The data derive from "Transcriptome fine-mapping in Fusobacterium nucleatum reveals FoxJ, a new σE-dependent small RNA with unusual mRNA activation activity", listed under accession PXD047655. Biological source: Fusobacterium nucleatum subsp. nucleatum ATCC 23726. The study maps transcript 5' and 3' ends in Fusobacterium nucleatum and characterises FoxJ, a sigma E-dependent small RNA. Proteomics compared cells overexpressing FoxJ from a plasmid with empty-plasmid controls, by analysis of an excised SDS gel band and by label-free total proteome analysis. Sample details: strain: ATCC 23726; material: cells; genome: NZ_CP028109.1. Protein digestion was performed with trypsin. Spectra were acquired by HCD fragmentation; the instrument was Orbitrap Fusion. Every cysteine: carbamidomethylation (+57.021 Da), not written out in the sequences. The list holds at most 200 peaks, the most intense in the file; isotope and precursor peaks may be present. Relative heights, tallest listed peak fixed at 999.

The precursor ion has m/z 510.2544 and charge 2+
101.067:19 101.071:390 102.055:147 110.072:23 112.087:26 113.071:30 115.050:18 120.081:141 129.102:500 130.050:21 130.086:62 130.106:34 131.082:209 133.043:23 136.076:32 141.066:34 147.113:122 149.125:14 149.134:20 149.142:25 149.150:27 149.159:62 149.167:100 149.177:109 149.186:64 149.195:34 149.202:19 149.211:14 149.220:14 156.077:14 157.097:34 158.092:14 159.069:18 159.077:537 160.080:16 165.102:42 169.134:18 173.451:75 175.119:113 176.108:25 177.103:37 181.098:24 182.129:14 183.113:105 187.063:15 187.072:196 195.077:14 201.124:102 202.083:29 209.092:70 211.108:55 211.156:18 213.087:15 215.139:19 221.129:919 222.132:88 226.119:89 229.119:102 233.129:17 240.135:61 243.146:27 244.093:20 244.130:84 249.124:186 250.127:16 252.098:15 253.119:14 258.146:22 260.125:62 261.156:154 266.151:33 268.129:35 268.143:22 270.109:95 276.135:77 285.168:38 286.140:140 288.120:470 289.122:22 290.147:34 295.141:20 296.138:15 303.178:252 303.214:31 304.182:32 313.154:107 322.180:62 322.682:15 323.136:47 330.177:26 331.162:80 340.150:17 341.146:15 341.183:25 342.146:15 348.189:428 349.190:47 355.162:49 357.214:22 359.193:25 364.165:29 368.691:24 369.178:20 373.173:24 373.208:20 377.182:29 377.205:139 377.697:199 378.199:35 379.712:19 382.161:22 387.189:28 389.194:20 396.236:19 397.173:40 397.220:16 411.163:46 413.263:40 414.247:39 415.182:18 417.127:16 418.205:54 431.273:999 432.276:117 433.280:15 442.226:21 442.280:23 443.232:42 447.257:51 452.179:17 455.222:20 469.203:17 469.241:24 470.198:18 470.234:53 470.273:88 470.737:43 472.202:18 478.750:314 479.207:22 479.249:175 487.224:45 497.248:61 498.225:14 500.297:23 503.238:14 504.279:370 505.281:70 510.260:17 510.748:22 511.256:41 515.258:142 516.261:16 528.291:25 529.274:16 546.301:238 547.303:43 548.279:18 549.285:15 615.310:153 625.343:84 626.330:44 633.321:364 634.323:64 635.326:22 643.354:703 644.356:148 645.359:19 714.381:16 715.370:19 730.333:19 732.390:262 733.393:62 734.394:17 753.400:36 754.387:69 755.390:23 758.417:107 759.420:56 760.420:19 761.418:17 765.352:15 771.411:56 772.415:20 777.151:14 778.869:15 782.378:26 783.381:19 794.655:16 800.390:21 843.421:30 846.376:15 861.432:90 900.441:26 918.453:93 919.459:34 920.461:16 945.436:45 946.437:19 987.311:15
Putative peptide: TGEVEGVSNK, very strong, 99%
Molecular formula: C41H70N12O18 | Calculated monoisotopic mass: 1018.4931 Da | Matched intensity: 34% | Bonds covered: 9 of 9 | From protein: Efflux ABC transporter, permease protein (HMPREF0397_0849, D5RCB4) | Neutral mass: 1018.494 Da | Stretches of unproven order: none
Peak labels:
102.055 → E immonium
129.102 → y1-H2O
130.086 → y1-NH3
130.106 → y1-H2O isotope
131.082 → a2
141.066 → b2-H2O
147.113 → y1
159.077 → b2
160.080 → b2 isotope
243.146 → y2-H2O
244.130 → y2-NH3
260.125 → a3
261.156 → y2
268.129 → internal-GEV-H2O
270.109 → b3-H2O
286.140 → internal-GEV
288.120 → b3
289.122 → b3 isotope
330.177 → y3-H2O
331.162 → y3-NH3
348.189 → y3
349.190 → y3 isotope
359.193 → a4
369.178 → b4-H2O
373.173 → internal-EGVS
387.189 → b4
415.182 → internal-GEVE
447.257 → y4
498.225 → b5-H2O
504.279 → y5
505.281 → y5 isotope
615.310 → y6-H2O
633.321 → y6
634.323 → y6 isotope
635.326 → y6 2nd isotope
714.381 → y7-H2O
715.370 → y7-NH3
732.390 → y7
733.393 → y7 isotope
734.394 → y7 2nd isotope
843.421 → y8-H2O
861.432 → y8
900.441 → y9-H2O
918.453 → y9
919.459 → y9 isotope
920.461 → y9 2nd isotope